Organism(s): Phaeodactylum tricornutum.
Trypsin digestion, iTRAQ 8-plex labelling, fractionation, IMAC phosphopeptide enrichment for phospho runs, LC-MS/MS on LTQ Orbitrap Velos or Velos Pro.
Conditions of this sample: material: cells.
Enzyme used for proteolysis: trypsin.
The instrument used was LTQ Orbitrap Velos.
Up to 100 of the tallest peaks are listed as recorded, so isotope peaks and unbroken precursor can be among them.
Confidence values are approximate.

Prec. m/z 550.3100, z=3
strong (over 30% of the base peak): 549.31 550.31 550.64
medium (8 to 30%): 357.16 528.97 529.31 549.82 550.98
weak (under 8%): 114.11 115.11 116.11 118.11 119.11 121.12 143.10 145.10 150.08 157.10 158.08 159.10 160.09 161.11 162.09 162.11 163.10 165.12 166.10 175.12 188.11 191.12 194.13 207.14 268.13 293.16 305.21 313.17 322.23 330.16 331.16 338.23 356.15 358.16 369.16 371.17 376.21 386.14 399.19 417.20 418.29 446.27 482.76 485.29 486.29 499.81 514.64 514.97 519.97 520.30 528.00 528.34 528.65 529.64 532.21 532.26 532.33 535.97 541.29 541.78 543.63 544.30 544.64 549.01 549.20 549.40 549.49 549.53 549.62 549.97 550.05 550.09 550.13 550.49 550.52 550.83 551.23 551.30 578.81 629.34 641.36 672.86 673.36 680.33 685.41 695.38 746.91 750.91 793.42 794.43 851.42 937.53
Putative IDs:
* [iTRAQ8plex]-STPGM[Oxidation]GIVTGRPR: 0.90
Mods: an iTRAQ 8-plex tag on the N-terminus and oxidation on M5
Elemental formula: C62[13C]7H121N22[15N]O21S
Calculated monoisotopic mass: 1647.9033 Da
Precursor error: +2.9 ppm
Explained intensity: 61%
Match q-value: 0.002
Protein match: HAD family hydrolase (PTTT1_LOCUS26798, A0A8J9TE92)
Location: 119-131
Taxon: Phaeodactylum tricornutum
Observed mass: 1647.908 Da
Ion assignments: 175.12 = y1, 485.29 = y4, 685.41 = y6, 578.81 = y11++, 629.34 = y12++, 851.42 = b6, 528.97 = parent-CH4SO+++, 544.30 = parent-H2O+++, 544.64 = parent-NH3+++, 550.31 = parent+++, 114.11 = tag reporter, 115.11 = tag reporter, 116.11 = tag reporter, 118.11 = tag reporter, 119.11 = tag reporter, 121.12 = tag reporter, 486.29 = y4 13C, 529.31 = parent-CH4SO+++ 13C, 529.64 = parent-CH4SO+++ 13C2, 550.64 = parent+++ 13C, 550.98 = parent+++ 13C2